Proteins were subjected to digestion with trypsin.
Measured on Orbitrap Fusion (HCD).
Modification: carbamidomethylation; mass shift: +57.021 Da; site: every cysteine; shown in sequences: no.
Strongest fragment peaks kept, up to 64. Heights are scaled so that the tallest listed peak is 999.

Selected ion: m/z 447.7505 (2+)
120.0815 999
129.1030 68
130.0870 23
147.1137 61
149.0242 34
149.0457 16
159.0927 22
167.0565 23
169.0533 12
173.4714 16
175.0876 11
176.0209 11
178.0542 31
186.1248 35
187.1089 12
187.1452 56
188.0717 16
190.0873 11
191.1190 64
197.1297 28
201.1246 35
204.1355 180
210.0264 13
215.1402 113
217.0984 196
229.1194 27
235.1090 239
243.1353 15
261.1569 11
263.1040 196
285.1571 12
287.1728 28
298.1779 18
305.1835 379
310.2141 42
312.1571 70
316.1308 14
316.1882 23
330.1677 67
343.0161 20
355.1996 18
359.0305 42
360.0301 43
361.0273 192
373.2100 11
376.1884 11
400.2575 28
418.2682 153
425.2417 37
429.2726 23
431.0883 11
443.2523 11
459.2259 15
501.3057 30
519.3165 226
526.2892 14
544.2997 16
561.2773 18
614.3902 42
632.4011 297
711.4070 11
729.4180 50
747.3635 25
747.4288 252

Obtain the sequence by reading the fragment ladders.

The neutral mass is 893.486 Da for the 2+ precursor at m/z 447.7505.

y ladder from the C-terminus, baseline water + proton = 19.018:
y1 147.1137: +128.0959 = K
y2 204.1355: +57.0218 = G
y3 305.1835: +101.0480 = T
y4 418.2682: +113.0847 = L/I
y5 519.3165: +101.0483 = T
y6 632.4011: +113.0846 = L/I
y7 747.4288: +115.0277 = D
What remains between the final y ion and the whole peptide (MH+)? 147.06 = F

b series from the N-terminal end, starting value H+ (1.007):
b2 263.1040: +262.0967 = maybe D + F, or M + M; order not shown
b3 376.1884: +113.0844 = L/I

FDLTLTGK matches; calculated mass 893.486 Da. The ladders do not distinguish L from I.

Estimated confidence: high
Identified fragments: 120.0815 is imm. F; 129.1030 is y1-H2O; 130.0870 is y1-NH3; 147.1137 is y1; 186.1248 is y2-H2O; 187.1089 is y2-NH3; 187.1452 is int(LT-CO); 197.1297 is int(LT-H2O); 201.1246 is y4-NH3²⁺; 204.1355 is y2; 215.1402 is int(LT); 229.1194 is int(DL); 235.1090 is a2; 263.1040 is b2; 287.1728 is y3-H2O; 298.1779 is int(TLT-H2O); 305.1835 is y3; 312.1571 is int(DLT-H2O); 316.1882 is int(TLT); 330.1677 is int(DLT); 373.2100 is int(TLTG); 376.1884 is b3; 400.2575 is y4-H2O; 418.2682 is y4; 429.2726 is int(LTLT); 443.2523 is int(DLTL); 459.2259 is b4-H2O; 501.3057 is y5-H2O; 519.3165 is y5; 614.3902 is y6-H2O; 632.4011 is y6; 729.4180 is y7-H2O; 747.4288 is y7